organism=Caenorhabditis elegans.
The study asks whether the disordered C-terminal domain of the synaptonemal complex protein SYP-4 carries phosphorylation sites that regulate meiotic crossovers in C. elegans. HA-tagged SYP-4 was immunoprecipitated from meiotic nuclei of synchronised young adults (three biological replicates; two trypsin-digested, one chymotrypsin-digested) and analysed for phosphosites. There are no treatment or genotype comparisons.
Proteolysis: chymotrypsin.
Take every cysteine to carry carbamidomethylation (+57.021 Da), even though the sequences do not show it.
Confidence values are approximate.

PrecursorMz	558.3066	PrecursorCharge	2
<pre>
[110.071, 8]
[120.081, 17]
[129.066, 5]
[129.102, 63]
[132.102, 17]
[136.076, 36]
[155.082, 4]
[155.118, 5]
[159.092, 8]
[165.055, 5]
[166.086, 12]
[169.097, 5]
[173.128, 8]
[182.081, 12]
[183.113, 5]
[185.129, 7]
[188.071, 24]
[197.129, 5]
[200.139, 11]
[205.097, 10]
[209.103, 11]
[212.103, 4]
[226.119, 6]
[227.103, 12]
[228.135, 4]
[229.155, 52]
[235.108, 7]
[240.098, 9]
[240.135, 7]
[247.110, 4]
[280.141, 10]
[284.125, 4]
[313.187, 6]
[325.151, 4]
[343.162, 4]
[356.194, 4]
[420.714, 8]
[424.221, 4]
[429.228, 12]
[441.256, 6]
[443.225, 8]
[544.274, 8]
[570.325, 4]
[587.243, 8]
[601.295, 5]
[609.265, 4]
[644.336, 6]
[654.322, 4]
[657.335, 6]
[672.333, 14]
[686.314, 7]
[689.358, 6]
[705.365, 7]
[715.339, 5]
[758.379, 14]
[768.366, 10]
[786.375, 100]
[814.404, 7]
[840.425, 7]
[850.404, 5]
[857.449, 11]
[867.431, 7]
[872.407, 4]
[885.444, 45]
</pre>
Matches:
1. AKTGADGANVVL (prob. 99%)
PTMs: none; Mass error: +0.4 ppm; Source protein: Multifunctional fusion protein (alh-6, G5EC31); Position in protein: 406-417; Precursor neutral mass: 1114.599 Da
Peaks accounted for: y1+ at 132.102 | b2+ at 200.139 | b6+ at 544.274 | b7+ at 601.295 | b8+ at 672.333 | b9+ at 786.375 | b10+ at 885.444 | b10++ at 443.225 | b2-NH3+ at 183.113 | b8-H2O+ at 654.322 | b9-H2O+ at 768.366 | b10-H2O+ at 867.431 | a8+ at 644.336 | a9+ at 758.379 | a10+ at 857.449 | int(NVV) at 313.187